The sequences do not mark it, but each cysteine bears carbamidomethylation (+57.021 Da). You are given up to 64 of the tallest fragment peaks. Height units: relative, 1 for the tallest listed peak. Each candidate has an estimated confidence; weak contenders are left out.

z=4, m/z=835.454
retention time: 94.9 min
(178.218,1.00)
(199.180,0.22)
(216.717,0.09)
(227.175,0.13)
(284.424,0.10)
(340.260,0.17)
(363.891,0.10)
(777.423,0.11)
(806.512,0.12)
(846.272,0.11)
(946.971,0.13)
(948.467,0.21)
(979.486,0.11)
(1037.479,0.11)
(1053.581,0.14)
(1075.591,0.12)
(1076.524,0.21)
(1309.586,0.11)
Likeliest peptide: LLLLLQDKDKEVEELLQEIQCEK[+114.0429]AQAK
Est. probability: 55%
Other contenders: none
Neutral mass: 3337.787 Da
Matched peaks: 948.47 y7, 1076.52 y8, 227.18 b2, 340.26 b3, 1075.59 b18^2, 199.18 a2

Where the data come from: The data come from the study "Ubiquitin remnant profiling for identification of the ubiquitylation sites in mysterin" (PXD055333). Source organism: Homo sapiens. Conditions of this sample: strain: HEK293T; material: cells; genotype: mysterin RING finger mutant (H4014N) overexpression; extract: K-ε-GG ubiquitin remnant peptide enrichment. Proteins were proteolysed with trypsin. Spectra from Orbitrap Fusion Lumos, fragmentation method HCD.